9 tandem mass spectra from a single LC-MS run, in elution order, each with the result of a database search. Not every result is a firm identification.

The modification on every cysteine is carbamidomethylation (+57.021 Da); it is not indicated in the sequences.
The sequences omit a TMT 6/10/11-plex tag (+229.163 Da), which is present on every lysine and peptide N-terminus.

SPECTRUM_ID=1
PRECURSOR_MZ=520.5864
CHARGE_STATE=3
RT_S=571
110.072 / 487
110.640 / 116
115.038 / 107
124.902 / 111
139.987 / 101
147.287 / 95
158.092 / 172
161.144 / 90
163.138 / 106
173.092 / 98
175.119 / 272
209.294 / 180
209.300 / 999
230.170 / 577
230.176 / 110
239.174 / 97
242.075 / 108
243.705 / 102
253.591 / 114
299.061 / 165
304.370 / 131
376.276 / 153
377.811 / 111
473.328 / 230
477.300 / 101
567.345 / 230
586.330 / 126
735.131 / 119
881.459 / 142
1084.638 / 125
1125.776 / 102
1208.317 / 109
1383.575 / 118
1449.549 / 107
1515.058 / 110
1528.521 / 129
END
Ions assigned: nothing assigned
Leading candidate: no reliable match

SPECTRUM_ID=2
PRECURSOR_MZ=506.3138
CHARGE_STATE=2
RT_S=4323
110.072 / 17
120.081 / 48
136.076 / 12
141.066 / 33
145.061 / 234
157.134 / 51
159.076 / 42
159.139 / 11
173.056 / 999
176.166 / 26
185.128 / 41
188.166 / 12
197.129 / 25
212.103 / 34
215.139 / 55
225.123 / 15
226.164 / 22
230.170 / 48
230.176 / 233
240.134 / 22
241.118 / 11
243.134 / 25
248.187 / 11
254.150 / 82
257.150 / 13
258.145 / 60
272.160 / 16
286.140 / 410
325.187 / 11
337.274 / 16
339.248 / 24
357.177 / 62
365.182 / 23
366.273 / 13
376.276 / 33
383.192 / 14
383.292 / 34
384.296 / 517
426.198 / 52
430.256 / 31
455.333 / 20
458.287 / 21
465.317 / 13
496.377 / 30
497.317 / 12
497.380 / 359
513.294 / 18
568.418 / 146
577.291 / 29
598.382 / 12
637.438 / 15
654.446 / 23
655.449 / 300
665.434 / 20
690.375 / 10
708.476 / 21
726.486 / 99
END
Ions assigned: nothing assigned
Leading candidate: none found

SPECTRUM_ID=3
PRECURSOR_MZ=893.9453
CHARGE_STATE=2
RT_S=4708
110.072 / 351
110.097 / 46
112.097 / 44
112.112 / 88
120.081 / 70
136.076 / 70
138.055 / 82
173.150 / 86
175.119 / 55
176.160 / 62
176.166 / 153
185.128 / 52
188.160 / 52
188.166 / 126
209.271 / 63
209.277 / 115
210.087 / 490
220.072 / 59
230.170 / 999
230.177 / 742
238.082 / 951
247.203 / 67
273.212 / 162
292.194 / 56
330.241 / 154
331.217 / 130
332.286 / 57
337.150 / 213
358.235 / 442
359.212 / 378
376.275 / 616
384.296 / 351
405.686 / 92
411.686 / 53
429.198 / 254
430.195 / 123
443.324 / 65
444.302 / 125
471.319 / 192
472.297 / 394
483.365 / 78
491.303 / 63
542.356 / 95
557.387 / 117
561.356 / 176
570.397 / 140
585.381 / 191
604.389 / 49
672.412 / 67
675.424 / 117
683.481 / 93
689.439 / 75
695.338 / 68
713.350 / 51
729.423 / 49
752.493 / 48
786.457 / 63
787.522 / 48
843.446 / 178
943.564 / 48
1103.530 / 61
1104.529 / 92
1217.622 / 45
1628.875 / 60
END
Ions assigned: nothing assigned
Leading candidate: no confident match

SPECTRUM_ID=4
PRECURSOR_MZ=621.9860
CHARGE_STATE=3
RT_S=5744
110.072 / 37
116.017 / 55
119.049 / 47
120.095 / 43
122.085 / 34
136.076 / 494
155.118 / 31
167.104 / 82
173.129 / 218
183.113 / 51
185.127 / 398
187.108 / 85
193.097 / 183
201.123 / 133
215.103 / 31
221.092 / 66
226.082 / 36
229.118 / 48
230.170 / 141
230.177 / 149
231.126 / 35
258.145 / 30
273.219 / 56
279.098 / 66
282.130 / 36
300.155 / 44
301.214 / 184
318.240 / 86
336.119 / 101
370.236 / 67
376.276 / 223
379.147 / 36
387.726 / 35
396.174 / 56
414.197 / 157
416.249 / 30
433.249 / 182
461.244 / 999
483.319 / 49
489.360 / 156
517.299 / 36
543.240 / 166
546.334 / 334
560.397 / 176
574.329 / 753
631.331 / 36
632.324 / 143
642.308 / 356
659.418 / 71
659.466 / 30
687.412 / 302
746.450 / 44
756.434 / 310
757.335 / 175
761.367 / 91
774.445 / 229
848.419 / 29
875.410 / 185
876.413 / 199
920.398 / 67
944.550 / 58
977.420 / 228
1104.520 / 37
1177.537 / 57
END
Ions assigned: nothing assigned
Leading candidate: not identified

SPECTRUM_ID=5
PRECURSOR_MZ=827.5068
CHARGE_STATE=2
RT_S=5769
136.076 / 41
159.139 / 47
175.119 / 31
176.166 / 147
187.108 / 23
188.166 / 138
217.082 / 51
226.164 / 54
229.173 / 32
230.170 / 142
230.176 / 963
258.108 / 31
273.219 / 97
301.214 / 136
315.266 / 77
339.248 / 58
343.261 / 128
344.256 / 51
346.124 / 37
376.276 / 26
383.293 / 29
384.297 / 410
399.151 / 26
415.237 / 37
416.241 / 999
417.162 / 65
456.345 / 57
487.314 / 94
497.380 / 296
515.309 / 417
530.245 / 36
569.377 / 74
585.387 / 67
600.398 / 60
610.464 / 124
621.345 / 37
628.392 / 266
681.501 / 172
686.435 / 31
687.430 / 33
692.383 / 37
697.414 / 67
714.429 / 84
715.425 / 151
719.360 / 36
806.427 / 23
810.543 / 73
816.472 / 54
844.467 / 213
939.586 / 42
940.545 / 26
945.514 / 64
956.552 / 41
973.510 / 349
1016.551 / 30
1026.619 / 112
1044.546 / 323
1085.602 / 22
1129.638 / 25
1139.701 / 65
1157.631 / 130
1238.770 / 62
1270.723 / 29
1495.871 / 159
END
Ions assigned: nothing assigned
Leading candidate: no peptide assigned

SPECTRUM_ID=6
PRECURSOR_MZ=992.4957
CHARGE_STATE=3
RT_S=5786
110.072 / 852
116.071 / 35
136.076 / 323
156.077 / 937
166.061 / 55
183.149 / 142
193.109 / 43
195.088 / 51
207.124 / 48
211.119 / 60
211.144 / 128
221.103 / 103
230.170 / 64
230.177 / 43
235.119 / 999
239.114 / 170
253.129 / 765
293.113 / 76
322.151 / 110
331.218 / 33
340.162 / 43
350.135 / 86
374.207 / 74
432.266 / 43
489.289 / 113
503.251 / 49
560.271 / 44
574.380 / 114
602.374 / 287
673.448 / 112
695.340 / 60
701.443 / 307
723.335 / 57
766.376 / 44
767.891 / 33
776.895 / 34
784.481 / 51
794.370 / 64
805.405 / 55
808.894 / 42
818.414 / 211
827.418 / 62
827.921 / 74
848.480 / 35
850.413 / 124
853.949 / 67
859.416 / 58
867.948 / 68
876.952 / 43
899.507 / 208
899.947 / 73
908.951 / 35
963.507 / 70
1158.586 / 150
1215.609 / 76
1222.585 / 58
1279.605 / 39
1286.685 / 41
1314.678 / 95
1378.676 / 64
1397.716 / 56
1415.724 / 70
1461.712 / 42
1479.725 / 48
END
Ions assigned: nothing assigned
Leading candidate: no reliable match

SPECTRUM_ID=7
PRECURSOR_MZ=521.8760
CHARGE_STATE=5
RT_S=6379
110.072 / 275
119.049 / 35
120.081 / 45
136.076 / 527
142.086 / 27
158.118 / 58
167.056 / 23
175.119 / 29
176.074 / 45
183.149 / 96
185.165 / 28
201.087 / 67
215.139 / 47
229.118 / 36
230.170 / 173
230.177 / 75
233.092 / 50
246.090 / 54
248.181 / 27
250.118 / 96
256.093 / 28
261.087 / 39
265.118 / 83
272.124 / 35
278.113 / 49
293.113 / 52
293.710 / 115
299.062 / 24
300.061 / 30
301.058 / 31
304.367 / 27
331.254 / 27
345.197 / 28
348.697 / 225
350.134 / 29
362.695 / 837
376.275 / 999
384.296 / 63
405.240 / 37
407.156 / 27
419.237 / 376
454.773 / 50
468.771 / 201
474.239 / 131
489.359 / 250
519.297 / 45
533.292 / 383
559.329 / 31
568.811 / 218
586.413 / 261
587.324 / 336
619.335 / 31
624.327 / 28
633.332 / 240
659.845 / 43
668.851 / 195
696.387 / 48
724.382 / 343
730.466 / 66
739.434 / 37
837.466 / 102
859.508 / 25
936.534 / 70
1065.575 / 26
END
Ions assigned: nothing assigned
Leading candidate: no peptide assigned

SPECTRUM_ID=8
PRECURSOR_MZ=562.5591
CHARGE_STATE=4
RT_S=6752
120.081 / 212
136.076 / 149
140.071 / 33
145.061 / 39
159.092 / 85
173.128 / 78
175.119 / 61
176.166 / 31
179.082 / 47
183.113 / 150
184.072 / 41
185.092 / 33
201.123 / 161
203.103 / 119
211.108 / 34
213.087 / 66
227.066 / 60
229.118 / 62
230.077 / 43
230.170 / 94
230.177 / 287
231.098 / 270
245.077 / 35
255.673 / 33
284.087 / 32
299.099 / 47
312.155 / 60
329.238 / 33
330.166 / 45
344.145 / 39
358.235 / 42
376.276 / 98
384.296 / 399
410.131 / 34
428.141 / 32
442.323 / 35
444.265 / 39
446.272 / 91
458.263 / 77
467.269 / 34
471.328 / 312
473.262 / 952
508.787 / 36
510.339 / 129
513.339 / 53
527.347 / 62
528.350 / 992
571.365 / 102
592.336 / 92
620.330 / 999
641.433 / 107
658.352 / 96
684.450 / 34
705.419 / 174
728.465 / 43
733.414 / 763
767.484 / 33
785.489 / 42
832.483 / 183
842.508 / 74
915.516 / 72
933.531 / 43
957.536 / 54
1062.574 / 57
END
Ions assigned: nothing assigned
Leading candidate: no peptide assigned

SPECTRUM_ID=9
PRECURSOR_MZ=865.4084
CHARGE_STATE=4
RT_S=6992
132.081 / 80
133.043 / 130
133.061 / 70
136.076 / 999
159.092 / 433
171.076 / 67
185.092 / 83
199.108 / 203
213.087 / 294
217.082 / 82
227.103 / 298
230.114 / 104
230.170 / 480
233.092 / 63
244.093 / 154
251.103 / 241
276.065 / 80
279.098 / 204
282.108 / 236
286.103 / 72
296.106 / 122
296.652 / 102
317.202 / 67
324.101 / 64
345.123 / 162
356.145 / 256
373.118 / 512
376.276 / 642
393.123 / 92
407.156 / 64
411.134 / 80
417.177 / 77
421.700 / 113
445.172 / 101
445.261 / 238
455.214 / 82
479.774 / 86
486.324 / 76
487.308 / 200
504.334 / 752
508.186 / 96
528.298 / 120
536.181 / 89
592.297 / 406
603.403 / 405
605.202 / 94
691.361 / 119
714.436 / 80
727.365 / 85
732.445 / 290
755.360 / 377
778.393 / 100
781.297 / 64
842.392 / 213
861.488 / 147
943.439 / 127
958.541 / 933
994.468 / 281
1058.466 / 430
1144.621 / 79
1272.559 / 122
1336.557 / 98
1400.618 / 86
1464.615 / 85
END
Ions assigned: 376.28 -> y1+, 317.20 -> b1+, 445.26 -> b3+, 592.30 -> b4+, 755.36 -> b5+, 1144.62 -> y9-NH3+, 528.30 -> b4-CH4SO+, 691.36 -> b5-CH4SO+, 727.37 -> a5+, 407.16 -> int GSDF, 133.04 -> Imm-C(cam), 136.08 -> Imm-Y, 230.17 -> tag ion
Leading candidate: SAGM[Oxidation]YM[Oxidation]QSGSDFNCGVMRGCGLAPSLSK
Confidence: outside chance
Other contenders: SAGM[Oxidation]YMQSGSDFNCGVM[Oxidation]RGCGLAPSLSK (outside chance)
Positional isomers that this scan does not fully resolve.

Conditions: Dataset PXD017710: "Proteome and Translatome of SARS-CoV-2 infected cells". Derived from Homo sapiens. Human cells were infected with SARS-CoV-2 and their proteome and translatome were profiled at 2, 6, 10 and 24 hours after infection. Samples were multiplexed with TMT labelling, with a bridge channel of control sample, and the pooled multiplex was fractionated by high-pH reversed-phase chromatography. Experimental condition: run type: fraction series; material: cells; fraction: 3. The sample was digested using trypsin. Spectra were recorded on Q Exactive HF using HCD fragmentation.